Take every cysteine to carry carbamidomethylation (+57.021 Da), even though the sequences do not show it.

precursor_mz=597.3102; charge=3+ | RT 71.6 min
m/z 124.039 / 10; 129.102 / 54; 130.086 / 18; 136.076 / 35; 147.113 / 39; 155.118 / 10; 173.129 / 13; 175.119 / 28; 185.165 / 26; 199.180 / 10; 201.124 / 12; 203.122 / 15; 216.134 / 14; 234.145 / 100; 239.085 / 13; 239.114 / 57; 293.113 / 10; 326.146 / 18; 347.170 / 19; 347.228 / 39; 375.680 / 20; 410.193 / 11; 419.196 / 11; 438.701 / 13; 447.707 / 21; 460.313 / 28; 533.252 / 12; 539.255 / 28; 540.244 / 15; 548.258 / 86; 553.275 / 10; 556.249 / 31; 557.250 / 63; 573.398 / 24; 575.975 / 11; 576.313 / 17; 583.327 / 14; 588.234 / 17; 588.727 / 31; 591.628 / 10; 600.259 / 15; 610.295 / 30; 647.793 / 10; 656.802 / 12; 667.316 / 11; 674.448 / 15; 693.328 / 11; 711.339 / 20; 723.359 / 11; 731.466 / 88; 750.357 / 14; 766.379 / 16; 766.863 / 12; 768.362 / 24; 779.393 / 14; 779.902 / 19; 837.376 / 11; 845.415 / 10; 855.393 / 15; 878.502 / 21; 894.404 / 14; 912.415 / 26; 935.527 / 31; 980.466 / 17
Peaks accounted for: {"147.113": "y1+", "234.145": "y2+", "347.228": "y3+", "460.313": "y4+", "573.398": "y5+", "674.448": "y6+", "731.466": "y7+", "878.502": "y8+", "935.527": "y9+", "239.114": "b2+", "326.146": "b3+", "553.275": "b6+", "610.295": "b7+", "711.339": "b8+", "768.362": "b9+", "855.393": "b10+", "912.415": "b11+", "129.102": "y1-H2O+", "130.086": "y1-NH3+", "216.134": "y2-H2O+", "693.328": "b8-H2O+", "347.170": "b8-H2O++", "750.357": "b9-H2O+", "375.680": "b9-H2O++", "419.196": "b10-H2O++", "894.404": "b11-H2O+", "447.707": "b11-H2O++", "600.259": "b14-H2O++", "656.802": "b15-H2O++", "575.975": "precursor-CH4SO+++", "591.628": "precursor-NH3+++", "173.129": "int(SL-CO)", "201.124": "int(SL)", "576.313": "precursor-CH4SO+++ iso1"}
Potential peptides:
1. THSLGGGTGSGM(+15.99)GTLLLSK [toss-up]
2. THSLGGGTGSGM(+15.99)GTLLISK [toss-up]
Precursor neutral mass: 1788.909 Da

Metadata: Species: Homo sapiens. Experimental condition: material: glioblastoma cell line cells. Fragmentation was done with HCD.